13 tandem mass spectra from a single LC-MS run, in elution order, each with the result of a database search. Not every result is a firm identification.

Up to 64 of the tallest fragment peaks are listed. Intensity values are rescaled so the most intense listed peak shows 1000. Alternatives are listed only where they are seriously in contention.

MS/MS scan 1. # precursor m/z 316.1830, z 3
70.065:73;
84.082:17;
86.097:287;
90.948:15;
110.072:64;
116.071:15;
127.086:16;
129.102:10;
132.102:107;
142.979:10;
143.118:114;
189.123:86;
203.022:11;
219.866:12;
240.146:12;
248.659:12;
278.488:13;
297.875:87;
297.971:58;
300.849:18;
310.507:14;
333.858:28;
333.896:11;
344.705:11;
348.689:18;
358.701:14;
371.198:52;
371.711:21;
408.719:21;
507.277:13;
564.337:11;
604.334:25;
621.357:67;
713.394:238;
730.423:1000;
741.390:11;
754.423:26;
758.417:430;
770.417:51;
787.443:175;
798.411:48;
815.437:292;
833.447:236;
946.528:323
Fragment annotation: no ion series assigned
Candidates, best first: no confident match
Observed mass: 945.527 Da

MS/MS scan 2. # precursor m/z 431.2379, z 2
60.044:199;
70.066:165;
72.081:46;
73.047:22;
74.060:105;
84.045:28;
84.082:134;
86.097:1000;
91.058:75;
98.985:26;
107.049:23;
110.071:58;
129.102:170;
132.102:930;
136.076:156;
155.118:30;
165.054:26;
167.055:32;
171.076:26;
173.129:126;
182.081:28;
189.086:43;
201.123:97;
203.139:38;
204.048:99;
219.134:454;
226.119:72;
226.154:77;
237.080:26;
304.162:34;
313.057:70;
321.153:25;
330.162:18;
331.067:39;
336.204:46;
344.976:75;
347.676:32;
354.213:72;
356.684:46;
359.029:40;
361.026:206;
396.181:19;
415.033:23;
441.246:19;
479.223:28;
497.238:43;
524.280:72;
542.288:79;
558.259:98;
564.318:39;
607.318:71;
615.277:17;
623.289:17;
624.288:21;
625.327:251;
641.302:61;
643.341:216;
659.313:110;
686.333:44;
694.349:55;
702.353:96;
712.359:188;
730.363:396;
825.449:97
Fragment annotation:
| m/z | ion |
|---|---|
| 132.102 | y1 |
| 219.134 | y2 |
| 226.154 | b2 |
| 354.213 | b3 |
| 441.246 | b4 |
| 542.288 | b5 |
| 643.341 | b6 |
| 730.363 | b7 |
| 201.123 | y2-18 |
| 336.204 | b3-18 |
| 524.280 | b5-18 |
| 625.327 | b6-18 |
| 712.359 | b7-18 |
| 356.684 | b7-18(2+) |
| 171.076 | int(ST-18) |
| 189.086 | int(ST) |
| 226.119 | int(PQ) |
| 60.044 | immonium S |
| 70.066 | immonium P |
| 74.060 | immonium T |
| 84.045 | immonium Q-17 |
| 84.082 | immonium K-17 |
| 86.097 | immonium L/I |
Candidates, best first:
* KPQSTTSL (probable, 90%)
Formula: C36H64N10O14
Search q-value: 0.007
Protein: Probable ribonuclease ZC3H12C (ZC3H12C, Q9C0D7)
Residues: 531-538
Organism: Homo sapiens
Observed mass: 860.461 Da

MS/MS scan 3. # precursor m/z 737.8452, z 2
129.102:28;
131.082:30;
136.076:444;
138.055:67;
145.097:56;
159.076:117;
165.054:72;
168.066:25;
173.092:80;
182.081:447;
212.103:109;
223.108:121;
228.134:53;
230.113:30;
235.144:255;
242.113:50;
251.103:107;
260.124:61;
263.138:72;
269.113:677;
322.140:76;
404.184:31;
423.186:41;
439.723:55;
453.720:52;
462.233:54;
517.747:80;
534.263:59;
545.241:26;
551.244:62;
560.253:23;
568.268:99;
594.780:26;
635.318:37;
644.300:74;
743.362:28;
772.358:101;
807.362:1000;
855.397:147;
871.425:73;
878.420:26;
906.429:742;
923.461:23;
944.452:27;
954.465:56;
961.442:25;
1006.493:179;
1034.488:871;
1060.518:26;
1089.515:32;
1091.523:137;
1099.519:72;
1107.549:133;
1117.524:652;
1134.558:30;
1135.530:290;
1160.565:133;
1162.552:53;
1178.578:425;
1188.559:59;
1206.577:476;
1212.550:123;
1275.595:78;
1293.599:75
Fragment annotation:
| m/z | ion |
|---|---|
| 182.081 | y1 |
| 269.113 | y2 |
| 1212.550 | y11 |
| 263.138 | b2 |
| 534.263 | b4 |
| 635.318 | b5 |
| 807.362 | b7 |
| 404.184 | b7(2+) |
| 906.429 | b8 |
| 453.720 | b8(2+) |
| 1034.488 | b9 |
| 517.747 | b9(2+) |
| 1135.530 | b10 |
| 568.268 | b10(2+) |
| 1206.577 | b11 |
| 1293.599 | b12 |
| 251.103 | y2-18 |
| 322.140 | y3-18 |
| 423.186 | y4-18 |
| 551.244 | y5-18 |
| 1117.524 | b10-18 |
| 1188.559 | b11-18 |
| 594.780 | b11-18(2+) |
| 1275.595 | b12-18 |
| 235.144 | a2 |
| 1006.493 | a9 |
| 1178.578 | a11 |
| 131.082 | int(TG-28) |
| 145.097 | int(TA-28) |
| 159.076 | int(TG) |
| 173.092 | int(TA) |
| 212.103 | int(QT-18) |
| 228.134 | int(VQ) |
| 230.113 | int(QT) |
| 242.113 | int(TAS-18) |
| 260.124 | int(TAS) |
| 136.076 | immonium Y |
Candidates, best first:
* YVDRTGDVQTASY (secure, 99%)
Formula: C63H95N17O24
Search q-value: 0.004
Protein: GATOR2 complex protein MIOS (MIOS, Q9NXC5)
Residues: 665-677
Organism: Homo sapiens
Observed mass: 1473.676 Da

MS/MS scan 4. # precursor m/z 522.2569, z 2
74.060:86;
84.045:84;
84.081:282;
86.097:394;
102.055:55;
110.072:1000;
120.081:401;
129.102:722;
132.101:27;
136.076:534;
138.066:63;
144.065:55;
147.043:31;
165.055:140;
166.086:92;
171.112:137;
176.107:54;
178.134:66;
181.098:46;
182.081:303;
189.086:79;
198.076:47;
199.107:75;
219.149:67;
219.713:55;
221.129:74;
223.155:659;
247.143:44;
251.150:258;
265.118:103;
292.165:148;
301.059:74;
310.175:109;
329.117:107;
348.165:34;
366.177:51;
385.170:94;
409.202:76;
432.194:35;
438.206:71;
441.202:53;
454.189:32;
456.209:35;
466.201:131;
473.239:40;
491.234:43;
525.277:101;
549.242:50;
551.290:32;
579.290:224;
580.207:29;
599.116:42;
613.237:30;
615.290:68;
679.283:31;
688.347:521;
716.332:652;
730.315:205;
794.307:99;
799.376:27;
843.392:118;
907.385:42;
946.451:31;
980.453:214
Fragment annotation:
| m/z | ion |
|---|---|
| 182.081 | y1 |
| 310.175 | y2 |
| 473.239 | y3 |
| 946.451 | y8 |
| 199.107 | b2 |
| 385.170 | b4 |
| 292.165 | y2-18 |
| 456.209 | y3-17 |
| 181.098 | b2-18 |
| 454.189 | b5-18 |
| 171.112 | a2 |
| 74.060 | immonium T |
| 84.081 | immonium K-17 |
| 136.076 | immonium Y |
Candidates, best first:
* PTADSVYKY (probable, 95%)
Formula: C48H70N10O16
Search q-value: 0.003
Protein: Zinc finger protein 181 (ZNF181, Q2M3W8)
Residues: 149-157
Organism: Homo sapiens
Observed mass: 1042.499 Da
Likely interfering peptide: HIDVGGHM(ox)Y/2 at m/z 522.73, with b2 251.150, y2 329.117, b3 366.177, b6 579.290, y6 679.283, y7 794.307

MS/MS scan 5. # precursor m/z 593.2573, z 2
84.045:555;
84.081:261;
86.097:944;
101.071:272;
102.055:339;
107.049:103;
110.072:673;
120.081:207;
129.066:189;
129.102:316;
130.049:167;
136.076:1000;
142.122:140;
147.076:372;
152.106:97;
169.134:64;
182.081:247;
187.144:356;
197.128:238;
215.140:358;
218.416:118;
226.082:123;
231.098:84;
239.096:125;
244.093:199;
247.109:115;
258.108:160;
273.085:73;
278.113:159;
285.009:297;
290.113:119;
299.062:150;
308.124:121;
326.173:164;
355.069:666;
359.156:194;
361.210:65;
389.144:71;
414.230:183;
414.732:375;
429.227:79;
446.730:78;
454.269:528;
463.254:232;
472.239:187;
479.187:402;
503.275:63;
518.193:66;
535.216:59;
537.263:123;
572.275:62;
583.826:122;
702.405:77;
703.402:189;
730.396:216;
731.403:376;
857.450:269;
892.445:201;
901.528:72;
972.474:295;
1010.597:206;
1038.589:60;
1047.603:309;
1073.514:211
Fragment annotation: no ion series assigned
Candidates, best first: unidentified
Observed mass: 1184.500 Da

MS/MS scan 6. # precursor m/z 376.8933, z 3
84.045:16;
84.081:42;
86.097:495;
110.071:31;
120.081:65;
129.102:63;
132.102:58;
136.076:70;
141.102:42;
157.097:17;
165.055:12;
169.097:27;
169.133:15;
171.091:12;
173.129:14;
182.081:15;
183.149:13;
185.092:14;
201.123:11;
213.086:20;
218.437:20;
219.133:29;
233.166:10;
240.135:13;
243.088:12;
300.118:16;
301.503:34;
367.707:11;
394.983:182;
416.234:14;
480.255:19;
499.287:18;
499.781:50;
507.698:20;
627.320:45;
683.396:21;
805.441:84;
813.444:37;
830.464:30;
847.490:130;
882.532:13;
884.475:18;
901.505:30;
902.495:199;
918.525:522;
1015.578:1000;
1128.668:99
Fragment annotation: no ion series assigned
Candidates, best first: none found
Observed mass: 1127.658 Da

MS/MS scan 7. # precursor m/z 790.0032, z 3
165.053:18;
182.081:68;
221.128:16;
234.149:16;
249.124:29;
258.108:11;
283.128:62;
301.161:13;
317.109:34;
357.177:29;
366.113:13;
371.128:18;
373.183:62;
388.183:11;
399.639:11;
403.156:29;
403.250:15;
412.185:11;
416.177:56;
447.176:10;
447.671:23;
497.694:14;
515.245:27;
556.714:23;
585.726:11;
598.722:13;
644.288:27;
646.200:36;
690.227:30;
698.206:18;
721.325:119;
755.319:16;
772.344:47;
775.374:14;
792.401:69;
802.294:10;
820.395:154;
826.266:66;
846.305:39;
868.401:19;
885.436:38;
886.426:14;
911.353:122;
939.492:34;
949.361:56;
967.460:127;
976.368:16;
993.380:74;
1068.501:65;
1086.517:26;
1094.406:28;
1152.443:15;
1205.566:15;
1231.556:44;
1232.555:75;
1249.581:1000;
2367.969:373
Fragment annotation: no ion series assigned
Candidates, best first: no peptide assigned
Observed mass: 2366.988 Da

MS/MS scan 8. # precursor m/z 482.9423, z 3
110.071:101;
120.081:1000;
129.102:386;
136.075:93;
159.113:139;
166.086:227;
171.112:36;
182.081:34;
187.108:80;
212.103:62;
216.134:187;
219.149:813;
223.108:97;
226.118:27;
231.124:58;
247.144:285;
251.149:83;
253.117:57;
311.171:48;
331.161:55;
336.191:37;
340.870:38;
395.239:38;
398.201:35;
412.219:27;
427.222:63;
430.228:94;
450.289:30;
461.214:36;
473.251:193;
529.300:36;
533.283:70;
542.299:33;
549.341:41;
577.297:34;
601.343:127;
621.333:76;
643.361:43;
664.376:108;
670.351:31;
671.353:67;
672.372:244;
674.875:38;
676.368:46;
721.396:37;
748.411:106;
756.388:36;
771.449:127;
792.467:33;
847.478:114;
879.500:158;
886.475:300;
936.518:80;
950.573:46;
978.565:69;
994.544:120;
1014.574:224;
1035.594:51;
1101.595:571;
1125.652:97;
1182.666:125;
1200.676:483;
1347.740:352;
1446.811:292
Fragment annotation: no ion series assigned
Candidates, best first: no confident match
Observed mass: 1445.805 Da

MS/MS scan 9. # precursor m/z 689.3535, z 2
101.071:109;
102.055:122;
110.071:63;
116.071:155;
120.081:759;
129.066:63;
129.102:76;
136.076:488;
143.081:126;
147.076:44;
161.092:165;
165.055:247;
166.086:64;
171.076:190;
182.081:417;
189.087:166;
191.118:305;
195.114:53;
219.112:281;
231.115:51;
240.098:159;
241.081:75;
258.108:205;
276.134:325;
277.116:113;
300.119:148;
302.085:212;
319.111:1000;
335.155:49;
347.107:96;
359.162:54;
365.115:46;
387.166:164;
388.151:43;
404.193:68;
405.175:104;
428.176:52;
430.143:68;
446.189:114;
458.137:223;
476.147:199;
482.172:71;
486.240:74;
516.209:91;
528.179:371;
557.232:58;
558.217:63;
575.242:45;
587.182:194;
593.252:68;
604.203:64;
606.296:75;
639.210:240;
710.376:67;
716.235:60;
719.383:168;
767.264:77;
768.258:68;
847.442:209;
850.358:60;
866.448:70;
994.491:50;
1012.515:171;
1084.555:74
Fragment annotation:
| m/z | ion |
|---|---|
| 166.086 | y1 |
| 1012.515 | y8 |
| 219.112 | b2 |
| 486.240 | b8(2+) |
| 1084.555 | b9 |
| 276.134 | y2-18 |
| 277.116 | y2-17 |
| 710.376 | b6-18 |
| 191.118 | a2 |
| 606.296 | int(PKHQD) |
| 719.383 | int(PKHQDL) |
| 101.071 | immonium Q |
| 110.071 | immonium H |
| 120.081 | immonium F |
Candidates, best first:
* AFFPKHQDLQF (favoured, 75%)
Observed mass: 1376.692 Da

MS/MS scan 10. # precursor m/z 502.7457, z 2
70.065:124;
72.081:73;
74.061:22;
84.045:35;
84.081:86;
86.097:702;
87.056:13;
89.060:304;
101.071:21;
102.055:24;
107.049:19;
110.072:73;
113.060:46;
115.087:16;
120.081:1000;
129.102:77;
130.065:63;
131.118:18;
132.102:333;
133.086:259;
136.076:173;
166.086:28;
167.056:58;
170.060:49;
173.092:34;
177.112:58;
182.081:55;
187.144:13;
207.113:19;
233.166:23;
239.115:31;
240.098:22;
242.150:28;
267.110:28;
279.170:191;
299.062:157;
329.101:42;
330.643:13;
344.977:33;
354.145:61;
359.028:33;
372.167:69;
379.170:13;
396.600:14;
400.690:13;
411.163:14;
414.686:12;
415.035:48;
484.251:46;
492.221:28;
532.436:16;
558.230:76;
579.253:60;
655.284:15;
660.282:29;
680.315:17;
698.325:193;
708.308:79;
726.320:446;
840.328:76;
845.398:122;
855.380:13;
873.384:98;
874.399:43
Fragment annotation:
| m/z | ion |
|---|---|
| 132.102 | y1 |
| 279.170 | y2 |
| 372.167 | b3 |
| 558.230 | b5 |
| 655.284 | b6 |
| 726.320 | b7 |
| 873.384 | b8 |
| 708.308 | b7-18 |
| 855.380 | b8-18 |
| 207.113 | a2 |
| 698.325 | a7 |
| 845.398 | a8 |
| 239.115 | int(HE-28) |
| 267.110 | int(HE) |
| 411.163 | int(SHEG) |
| 70.065 | immonium P |
| 84.045 | immonium E-18 |
| 86.097 | immonium L/I |
| 102.055 | immonium E |
| 110.072 | immonium H |
| 120.081 | immonium F |
Candidates, best first:
* FSHEGPAFL (probable, 85%)
Formula: C48H65N11O13
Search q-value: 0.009
Protein: 5,6-dihydroxyindole-2-carboxylic acid oxidase (TYRP1, P17643)
Residues: 213-221
Organism: Homo sapiens
Observed mass: 1003.477 Da

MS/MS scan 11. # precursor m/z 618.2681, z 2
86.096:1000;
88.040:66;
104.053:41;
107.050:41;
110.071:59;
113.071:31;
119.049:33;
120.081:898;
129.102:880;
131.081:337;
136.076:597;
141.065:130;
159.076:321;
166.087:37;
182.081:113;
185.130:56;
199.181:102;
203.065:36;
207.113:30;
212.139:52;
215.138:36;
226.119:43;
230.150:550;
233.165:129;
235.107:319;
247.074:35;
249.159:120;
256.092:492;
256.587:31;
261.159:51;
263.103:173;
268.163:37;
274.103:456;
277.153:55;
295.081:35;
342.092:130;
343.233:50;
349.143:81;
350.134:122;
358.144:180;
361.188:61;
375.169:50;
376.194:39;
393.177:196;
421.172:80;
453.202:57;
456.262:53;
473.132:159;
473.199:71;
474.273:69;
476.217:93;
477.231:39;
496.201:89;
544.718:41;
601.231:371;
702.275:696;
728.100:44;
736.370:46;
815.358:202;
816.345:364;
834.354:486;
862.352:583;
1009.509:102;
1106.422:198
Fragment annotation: no ion series assigned
Candidates, best first: unassigned
Observed mass: 1234.522 Da

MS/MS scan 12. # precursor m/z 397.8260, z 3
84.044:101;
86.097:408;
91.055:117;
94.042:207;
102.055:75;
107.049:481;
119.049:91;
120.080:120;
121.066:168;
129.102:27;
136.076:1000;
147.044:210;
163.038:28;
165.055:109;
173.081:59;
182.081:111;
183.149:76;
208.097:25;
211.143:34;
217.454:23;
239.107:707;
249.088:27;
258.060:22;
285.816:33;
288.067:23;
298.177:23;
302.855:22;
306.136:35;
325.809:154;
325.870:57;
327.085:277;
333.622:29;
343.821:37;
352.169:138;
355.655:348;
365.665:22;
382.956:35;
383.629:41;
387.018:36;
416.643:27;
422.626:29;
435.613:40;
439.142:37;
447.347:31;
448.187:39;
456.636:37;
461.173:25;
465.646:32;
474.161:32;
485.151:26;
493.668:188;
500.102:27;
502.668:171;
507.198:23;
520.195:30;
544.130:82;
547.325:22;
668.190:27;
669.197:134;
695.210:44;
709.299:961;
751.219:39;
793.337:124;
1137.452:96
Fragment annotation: no ion series assigned
Candidates, best first: not identified
Observed mass: 1190.456 Da

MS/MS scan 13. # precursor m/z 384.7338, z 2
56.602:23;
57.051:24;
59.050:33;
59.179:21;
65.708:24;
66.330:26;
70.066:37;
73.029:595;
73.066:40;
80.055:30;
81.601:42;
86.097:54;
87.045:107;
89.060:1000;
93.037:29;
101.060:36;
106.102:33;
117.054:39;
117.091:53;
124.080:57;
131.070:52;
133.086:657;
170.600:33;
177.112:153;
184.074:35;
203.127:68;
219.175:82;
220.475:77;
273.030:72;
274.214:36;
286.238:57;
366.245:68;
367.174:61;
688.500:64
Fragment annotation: no ion series assigned
Candidates, best first: unassigned
Observed mass: 767.453 Da

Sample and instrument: Derived from Homo sapiens. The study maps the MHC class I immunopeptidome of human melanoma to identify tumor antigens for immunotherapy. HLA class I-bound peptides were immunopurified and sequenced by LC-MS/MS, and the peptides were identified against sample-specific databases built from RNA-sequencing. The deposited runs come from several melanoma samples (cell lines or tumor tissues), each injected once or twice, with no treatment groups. Sample conditions: extract: MHC class I immunoprecipitated peptides. The peptides were not produced by a protease digestion step. Measurements were performed with orbitrap as the instrument.